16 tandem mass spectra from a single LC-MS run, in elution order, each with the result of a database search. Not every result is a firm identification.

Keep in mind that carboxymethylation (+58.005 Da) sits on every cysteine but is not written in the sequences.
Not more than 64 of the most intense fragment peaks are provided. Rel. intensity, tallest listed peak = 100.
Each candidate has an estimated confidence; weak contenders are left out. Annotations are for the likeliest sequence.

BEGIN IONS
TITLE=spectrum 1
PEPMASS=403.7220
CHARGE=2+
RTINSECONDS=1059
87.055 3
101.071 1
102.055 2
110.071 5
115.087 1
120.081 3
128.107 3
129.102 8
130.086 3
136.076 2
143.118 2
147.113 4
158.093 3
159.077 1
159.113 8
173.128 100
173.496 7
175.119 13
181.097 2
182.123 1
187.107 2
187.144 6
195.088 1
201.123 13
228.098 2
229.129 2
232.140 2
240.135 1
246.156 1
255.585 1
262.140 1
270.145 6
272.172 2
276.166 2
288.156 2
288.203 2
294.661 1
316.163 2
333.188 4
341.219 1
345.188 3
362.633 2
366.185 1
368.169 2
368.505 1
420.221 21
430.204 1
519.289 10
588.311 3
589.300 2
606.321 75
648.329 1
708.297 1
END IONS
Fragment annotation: y1-NH3+ 158.093, int SA 159.077, int SV-CO 159.113, a2+ 173.128, y1+ 175.119, int SV 187.107, b2+ 201.123, y2-NH3+ 229.129, y2+ 246.156, b3-H2O+ 270.145, b3+ 288.156, y6-H2O++ 294.661, y3-NH3+ 316.163, y3+ 333.188, y4+ 420.221, y5+ 519.289, y6-H2O+ 588.311, y6-NH3+ 589.300, y6+ 606.321
Potential peptides:
1) SISVSSAR: high, 99%

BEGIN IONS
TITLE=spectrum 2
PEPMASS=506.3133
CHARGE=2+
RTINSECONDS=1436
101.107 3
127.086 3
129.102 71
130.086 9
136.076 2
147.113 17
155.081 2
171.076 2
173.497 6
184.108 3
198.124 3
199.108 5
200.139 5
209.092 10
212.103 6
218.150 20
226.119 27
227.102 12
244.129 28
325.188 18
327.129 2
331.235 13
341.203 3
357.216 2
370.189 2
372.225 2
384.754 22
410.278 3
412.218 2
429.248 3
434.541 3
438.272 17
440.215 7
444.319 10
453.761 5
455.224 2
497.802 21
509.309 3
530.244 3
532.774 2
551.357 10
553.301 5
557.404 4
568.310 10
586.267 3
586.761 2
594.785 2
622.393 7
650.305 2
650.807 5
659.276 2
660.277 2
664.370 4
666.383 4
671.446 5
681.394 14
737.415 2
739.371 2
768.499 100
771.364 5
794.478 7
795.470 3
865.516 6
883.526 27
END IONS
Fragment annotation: a1+ 101.107, y1-H2O+ 129.102, y1-NH3+ 130.086, y1+ 147.113, int PN-CO 184.108, y2-H2O+ 200.139, int PN 212.103, y2+ 218.150, b2-H2O+ 226.119, b2-NH3+ 227.102, b2+ 244.129, int PNI 325.188, int DPN 327.129, y3+ 331.235, b6++ 341.203, y7++ 384.754, int PNII 438.272, int DPNI 440.215, y4+ 444.319, b4+ 455.224, p-NH3++ 497.802, int PNIII 551.357, y5+ 557.404, b5+ 568.310, int PNIIIA 622.393, b6-NH3+ 664.370, y6+ 671.446, b6+ 681.394, y7+ 768.499, b7+ 794.478, b8+ 865.516, y8+ 883.526
Potential peptides:
1) KDPNIIIAK: high, 99%

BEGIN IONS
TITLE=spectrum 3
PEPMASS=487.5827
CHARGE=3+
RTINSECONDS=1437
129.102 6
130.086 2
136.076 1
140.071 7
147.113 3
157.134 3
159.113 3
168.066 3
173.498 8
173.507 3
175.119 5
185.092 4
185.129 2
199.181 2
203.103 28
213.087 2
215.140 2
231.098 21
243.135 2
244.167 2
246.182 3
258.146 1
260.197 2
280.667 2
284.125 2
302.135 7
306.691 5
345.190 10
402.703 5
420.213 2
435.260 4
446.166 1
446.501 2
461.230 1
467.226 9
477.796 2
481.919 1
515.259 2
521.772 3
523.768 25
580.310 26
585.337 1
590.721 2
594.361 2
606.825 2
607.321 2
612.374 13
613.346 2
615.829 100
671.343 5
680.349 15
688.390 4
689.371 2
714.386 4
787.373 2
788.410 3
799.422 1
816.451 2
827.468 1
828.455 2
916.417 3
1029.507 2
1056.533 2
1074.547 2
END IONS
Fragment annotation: int AL-CO 157.134, y1+ 175.119, int AL 185.129, a2+ 203.103, b2-H2O+ 213.087, int LE-CO 215.140, b2+ 231.098, int LE 243.135, y4++ 280.667, b3-H2O+ 284.125, b3+ 302.135, y5++ 345.190, y6++ 402.703, y7++ 467.226, int EQTR 515.259, y8++ 523.768, y9++ 580.310, y10-H2O++ 606.825, y10++ 615.829, y11-H2O++ 671.343, y11++ 680.349, y5+ 689.371, y6-NH3+ 787.373, y7-NH3+ 916.417, y8-NH3+ 1029.507
Potential peptides:
1) TEALLEDEQTRR: high, 99%

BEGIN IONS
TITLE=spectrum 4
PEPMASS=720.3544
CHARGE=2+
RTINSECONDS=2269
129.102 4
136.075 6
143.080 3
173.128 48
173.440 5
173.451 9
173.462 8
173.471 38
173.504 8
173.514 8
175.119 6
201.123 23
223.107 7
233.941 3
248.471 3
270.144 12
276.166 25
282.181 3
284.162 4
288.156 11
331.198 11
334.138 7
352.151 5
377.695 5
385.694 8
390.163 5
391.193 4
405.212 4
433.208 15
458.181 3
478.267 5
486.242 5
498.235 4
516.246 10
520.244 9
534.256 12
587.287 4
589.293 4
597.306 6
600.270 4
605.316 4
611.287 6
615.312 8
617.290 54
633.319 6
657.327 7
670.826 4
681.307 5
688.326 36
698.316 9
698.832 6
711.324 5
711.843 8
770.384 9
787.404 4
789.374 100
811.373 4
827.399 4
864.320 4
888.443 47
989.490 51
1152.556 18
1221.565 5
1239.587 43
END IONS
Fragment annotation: immonium Y 136.075, a2+ 173.128, y1+ 175.119, b2+ 201.123, b3-H2O+ 270.144, y2+ 276.166, b3+ 288.156, int SYT-H2O 334.138, int SYT 352.151, y3+ 391.193, b4-H2O+ 433.208, y9-H2O++ 486.242, b5-H2O+ 534.256, y11-H2O++ 611.287, y5+ 617.290, b6-H2O+ 633.319, y6+ 688.326, p-NH3++ 711.843, y7+ 789.374, y8+ 888.443, y9+ 989.490, y10+ 1152.556, y11-H2O+ 1221.565, y11+ 1239.587
Potential peptides:
1) TVSYTVTAPEDTR: high, 99%

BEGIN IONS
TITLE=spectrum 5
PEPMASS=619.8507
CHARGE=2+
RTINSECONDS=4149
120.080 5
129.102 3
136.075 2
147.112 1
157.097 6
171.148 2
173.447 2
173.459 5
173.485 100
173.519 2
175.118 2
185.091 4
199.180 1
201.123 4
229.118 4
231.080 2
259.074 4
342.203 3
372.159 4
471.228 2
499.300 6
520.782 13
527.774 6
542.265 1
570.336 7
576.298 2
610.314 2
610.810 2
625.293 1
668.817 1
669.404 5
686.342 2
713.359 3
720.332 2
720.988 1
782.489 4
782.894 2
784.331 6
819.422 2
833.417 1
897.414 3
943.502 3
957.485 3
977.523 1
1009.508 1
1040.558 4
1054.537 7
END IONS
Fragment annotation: a2+ 171.148, y1+ 175.118, y5+ 499.300, y10++ 520.782, y6+ 570.336, y7+ 669.404, y8+ 782.489, y9+ 943.502, y10+ 1040.558
Potential peptides:
1) VVPCLVAPVAGR: high, 99%

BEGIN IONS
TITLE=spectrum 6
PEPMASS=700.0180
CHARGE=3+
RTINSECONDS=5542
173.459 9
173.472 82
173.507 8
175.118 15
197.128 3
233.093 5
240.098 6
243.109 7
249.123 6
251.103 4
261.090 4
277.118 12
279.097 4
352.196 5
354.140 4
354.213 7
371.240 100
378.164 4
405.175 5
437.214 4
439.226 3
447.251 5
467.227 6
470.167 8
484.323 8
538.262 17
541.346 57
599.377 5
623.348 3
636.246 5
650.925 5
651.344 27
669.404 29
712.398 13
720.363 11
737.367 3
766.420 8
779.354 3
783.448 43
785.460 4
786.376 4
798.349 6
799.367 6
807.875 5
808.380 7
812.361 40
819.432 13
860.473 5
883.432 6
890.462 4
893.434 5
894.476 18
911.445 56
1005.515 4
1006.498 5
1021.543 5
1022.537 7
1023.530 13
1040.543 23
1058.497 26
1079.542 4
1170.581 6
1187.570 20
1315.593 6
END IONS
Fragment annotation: y1+ 175.118, b2-H2O+ 197.128, int CV-CO 233.093, int QN 243.109, int FE-CO 249.123, int CV 261.090, int FE 277.118, b3+ 352.196, y3-NH3+ 354.213, y3+ 371.240, int FEQ 405.175, int LHDA 437.214, b4+ 467.227, y4+ 484.323, b5+ 538.262, y5+ 541.346, a6+ 623.348, b6+ 651.344, y6+ 669.404, y7-NH3+ 766.420, b13++ 779.354, y7+ 783.448, b14++ 807.875, b14++ 13C 808.380, b7+ 812.361, y8-NH3+ 894.476, y9-H2O+ 1022.537, y9-NH3+ 1023.530, y9+ 1040.543, b9+ 1058.497, y10-NH3+ 1170.581, b11+ 1315.593
Potential peptides:
1) TLHDAICVFEQNQGLPVR: high, 99%

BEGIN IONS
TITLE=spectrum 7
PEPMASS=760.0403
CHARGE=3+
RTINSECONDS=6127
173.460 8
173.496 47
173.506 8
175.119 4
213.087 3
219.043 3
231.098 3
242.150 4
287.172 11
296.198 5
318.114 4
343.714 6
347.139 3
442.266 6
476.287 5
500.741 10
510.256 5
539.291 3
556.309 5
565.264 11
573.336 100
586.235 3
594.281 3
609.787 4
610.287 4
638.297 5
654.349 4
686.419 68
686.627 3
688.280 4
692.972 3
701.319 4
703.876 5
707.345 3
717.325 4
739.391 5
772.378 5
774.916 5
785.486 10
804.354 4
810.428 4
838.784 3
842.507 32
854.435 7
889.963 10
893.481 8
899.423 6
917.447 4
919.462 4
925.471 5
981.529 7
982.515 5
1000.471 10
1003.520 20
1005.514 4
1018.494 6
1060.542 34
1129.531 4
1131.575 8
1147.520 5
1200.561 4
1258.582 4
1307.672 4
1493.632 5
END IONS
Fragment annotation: y1+ 175.119, int TE-H2O 213.087, int GC 219.043, int TE 231.098, int LQ 242.150, y5++ 287.172, b3-H2O+ 296.198, int CGV 318.114, y6++ 343.714, b4+ 442.266, y4+ 476.287, b5-NH3+ 539.291, b5+ 556.309, y5+ 573.336, y6+ 686.419, b6+ 717.325, y15-H2O++ 772.378, y7+ 785.486, b7+ 804.354, y8+ 842.507, b8-H2O+ 899.423, b8+ 917.447, b9-H2O+ 1000.471, y9+ 1003.520, b9+ 1018.494, y10+ 1060.542, b10-H2O+ 1129.531, y11+ 1131.575, b10+ 1147.520, b11-H2O+ 1200.561, b12-NH3+ 1258.582, b14+ 1493.632
Potential peptides:
1) LSLQNCSLTEAGCGVLPSTLR: high, 99%

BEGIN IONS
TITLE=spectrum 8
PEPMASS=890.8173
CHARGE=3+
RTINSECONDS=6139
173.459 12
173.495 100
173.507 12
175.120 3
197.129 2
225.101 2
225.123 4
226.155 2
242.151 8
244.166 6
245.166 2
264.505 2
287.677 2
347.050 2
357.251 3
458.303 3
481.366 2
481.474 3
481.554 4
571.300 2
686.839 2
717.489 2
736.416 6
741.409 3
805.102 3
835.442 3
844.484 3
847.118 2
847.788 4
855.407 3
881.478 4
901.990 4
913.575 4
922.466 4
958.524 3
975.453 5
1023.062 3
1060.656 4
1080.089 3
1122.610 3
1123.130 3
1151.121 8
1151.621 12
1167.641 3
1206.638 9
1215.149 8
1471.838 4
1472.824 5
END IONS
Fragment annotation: b2-NH3+ 225.123, y2-H2O+ 226.155, b2+ 242.151, y2+ 244.166, y3+ 357.251, y4+ 458.303, y13++ 736.416, y8+ 913.575, y9+ 1060.656, y20++ 1122.610, y21++ 1151.121, y21++ 13C 1151.621, y22-NH3++ 1206.638, y22++ 1215.149, y13+ 1471.838
Potential peptides:
1) IQQGSLEIDKSPEGQFTQLLTLPK: fairly high, 90%

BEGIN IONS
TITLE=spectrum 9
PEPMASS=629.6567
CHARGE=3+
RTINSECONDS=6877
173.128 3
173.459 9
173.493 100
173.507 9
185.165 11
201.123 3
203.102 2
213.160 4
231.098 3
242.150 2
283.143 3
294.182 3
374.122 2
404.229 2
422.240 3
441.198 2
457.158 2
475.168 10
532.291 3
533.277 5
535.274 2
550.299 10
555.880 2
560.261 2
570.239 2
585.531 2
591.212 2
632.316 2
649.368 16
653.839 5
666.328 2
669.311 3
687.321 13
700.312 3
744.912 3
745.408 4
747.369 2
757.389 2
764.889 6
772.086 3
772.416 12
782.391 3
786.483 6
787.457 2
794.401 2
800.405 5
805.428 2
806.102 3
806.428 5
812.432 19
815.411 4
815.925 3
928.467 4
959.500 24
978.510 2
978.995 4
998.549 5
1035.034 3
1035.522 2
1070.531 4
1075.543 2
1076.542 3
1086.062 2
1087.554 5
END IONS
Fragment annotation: a2+ 185.165, b2+ 213.160, y2+ 294.182, int EED 374.122, y3-H2O+ 404.229, y3+ 422.240, int TEED 475.168, y4-H2O+ 532.291, y4-NH3+ 533.277, y4+ 550.299, y5+ 649.368, b6-H2O+ 669.311, b6+ 687.321, a7+ 772.416, b7-H2O+ 782.391, b7+ 800.405, y6+ 812.432, b8+ 928.467, y7+ 959.500, y8-NH3+ 1070.531, y8+ 1087.554
Potential peptides:
1) LVTEEDIQFYVQQFK: high, 99%

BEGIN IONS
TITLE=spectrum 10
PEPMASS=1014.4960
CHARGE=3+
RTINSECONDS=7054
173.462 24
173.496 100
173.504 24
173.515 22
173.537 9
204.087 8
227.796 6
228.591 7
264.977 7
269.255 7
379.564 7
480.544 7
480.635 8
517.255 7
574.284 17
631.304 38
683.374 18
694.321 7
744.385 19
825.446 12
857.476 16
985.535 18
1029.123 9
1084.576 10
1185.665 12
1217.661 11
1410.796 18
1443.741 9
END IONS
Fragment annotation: y5+ 517.255, y6+ 574.284, y7+ 631.304, b8+ 683.374, y8+ 744.385, b10+ 825.446, y9+ 857.476, y10+ 985.535, y12+ 1185.665
Potential peptides:
1) LAAEGAAVAACDLDGAAAQETVQLLGGPGSEK: fairly high, 90%

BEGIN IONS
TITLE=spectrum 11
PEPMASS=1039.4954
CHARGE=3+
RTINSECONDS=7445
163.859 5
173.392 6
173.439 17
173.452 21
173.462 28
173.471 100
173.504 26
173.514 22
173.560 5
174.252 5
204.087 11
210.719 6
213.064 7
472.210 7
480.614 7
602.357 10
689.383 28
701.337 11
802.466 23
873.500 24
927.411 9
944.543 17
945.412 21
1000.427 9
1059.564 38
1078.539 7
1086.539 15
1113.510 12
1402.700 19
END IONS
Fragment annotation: y5+ 602.357, y6+ 689.383, b7+ 701.337, y7+ 802.466, y8+ 873.500, b9-H2O+ 927.411, y9+ 944.543, b9+ 945.412, y10+ 1059.564, y21++ 1086.539, b11+ 1113.510, y13+ 1402.700
Potential peptides:
1) LSQSGEVDEPASTDQGLDDLDAALSNLEVK: fairly high, 90%

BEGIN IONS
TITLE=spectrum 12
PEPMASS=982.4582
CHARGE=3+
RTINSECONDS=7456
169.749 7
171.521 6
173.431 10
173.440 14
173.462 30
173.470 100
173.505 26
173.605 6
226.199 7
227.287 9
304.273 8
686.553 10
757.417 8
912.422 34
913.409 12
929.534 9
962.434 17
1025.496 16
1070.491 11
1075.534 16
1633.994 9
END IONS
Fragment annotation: y8+ 912.422, b9+ 962.434, y9+ 1025.496, b10+ 1075.534
Potential peptides:
1) YPTDGSEIVLLTDGEDNTISACFAEVK: low, 60%

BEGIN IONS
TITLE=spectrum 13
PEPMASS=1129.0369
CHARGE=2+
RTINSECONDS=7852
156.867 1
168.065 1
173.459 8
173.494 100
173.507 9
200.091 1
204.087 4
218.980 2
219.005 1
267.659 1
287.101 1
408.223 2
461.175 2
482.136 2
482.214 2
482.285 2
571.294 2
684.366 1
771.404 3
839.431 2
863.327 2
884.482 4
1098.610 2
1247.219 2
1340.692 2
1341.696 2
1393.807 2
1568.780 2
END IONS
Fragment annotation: y3+ 408.223, b4+ 461.175, y4+ 571.294, y5+ 684.366, y6+ 771.404, y7+ 884.482, y11+ 1340.692, y11+ 13C 1341.696, y13+ 1568.780
Potential peptides:
1) GCIELDDLNENVLSLYNFK: fairly high, 90%

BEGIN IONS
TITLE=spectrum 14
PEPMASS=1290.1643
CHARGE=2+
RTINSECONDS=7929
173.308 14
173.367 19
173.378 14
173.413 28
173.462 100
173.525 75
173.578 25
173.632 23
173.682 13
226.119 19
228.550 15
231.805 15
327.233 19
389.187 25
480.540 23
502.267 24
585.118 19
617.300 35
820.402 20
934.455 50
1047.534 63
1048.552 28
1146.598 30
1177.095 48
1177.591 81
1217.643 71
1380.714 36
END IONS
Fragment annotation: int PQY 389.187, int LPQY 502.267, int PQYLD 617.300, y8+ 820.402, y9+ 934.455, y10+ 1047.534, y11+ 1146.598, y21++ 1177.095, y21++ 13C 1177.591, y12+ 1217.643, y13+ 1380.714
Potential peptides:
1) LLPQYLDQDLYAVINGGVEETTK: fairly high, 90%

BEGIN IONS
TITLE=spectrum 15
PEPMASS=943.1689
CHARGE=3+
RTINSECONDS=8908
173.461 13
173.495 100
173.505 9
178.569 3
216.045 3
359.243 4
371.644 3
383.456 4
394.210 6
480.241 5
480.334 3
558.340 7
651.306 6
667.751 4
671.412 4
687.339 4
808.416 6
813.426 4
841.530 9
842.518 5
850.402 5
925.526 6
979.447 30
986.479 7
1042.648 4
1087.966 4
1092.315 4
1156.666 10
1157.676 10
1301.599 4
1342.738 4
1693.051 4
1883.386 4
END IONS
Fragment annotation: y3+ 359.243, int PPGAA 394.210, y5+ 558.340, b8+ 651.306, y6+ 671.412, y8+ 841.530, b11+ 850.402, b12+ 979.447, y11+ 1156.666, y11+ 13C 1157.676, b16+ 1301.599
Potential peptides:
1) APGPEAGAAGAEPPGAALSVDVTGLLAQLAR: fairly high, 90%

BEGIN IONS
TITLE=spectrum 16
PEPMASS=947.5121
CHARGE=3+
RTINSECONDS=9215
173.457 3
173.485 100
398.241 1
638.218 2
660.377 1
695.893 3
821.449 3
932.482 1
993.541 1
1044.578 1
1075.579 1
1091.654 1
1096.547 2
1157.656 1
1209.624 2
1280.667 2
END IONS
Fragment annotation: b5+ 398.241, y7+ 821.449, y8-NH3+ 932.482, b12+ 1091.654, y9+ 1096.547, y10+ 1209.624, y11+ 1280.667
Potential peptides:
1) ALGGVGPVDLLVNNAAVALM[Oxidation]QPFLDTTK: low, 60%

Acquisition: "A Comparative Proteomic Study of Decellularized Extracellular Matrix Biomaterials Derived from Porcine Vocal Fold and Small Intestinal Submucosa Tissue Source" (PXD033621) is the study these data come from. The biological material was derived from Sus scrofa. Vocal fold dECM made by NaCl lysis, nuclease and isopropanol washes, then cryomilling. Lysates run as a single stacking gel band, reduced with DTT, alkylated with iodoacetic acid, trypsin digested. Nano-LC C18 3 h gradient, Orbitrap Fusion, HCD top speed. Sample details: material: vocal fold; treatment: decellularized. Digest: trypsin. Source instrument: Orbitrap Fusion.